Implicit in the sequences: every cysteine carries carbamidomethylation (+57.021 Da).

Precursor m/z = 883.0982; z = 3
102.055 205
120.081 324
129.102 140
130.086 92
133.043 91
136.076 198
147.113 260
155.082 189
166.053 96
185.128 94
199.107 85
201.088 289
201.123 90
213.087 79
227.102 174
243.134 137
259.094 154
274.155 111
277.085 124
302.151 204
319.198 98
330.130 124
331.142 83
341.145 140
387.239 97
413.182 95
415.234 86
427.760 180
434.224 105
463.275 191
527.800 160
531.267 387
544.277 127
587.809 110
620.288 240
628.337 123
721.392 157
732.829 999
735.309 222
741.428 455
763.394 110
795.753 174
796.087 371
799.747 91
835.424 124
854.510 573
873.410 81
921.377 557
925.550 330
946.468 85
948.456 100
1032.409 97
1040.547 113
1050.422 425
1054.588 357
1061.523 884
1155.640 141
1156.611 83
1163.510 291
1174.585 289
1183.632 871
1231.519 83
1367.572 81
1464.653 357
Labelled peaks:
m/z 102.055: Imm-E
m/z 120.081: Imm-F
m/z 129.102: y1-H2O
m/z 130.086: y1-NH3
m/z 147.113: y1
m/z 155.082: internal-PG
m/z 185.128: internal-LA
m/z 199.107: internal-EP-CO
m/z 201.088: internal-AE
m/z 201.123: y2-NH3
m/z 227.102: internal-EP
m/z 243.134: internal-EL
m/z 259.094: internal-EE
m/z 302.151: internal-PGF
m/z 319.198: y3
m/z 330.130: internal-AEE
m/z 415.234: internal-PGFL
m/z 427.760: b8++
m/z 434.224: y4
m/z 463.275: b9++
m/z 527.800: b10++
m/z 544.277: internal-PGFLE
m/z 620.288: y6
m/z 628.337: b6
m/z 732.829: y14++
m/z 735.309: y7
m/z 741.428: b7
m/z 854.510: b8
m/z 921.377: y9
m/z 925.550: b9
m/z 1032.409: y10-H2O
m/z 1050.422: y10
m/z 1054.588: b10
m/z 1155.640: a11
m/z 1163.510: y11
m/z 1183.632: b11
m/z 1464.653: y14
Candidates: {"AARSELLLAEEPGFLEGEDGEDTAK": "99%"}
Modified residues: none
Theoretical neutral mass: 2646.2661 Da
Intensity explained: 68%
Bond coverage: 14 of 24
Species: Homo sapiens
Measured neutral mass: 2646.273 Da
Residues the ladder does not order: A1-L6, P12-F14, G17-E18, G20-E21, T23-A24

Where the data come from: Sample from Homo sapiens. Peptides were generated by digestion with trypsin. Fragmentation: HCD.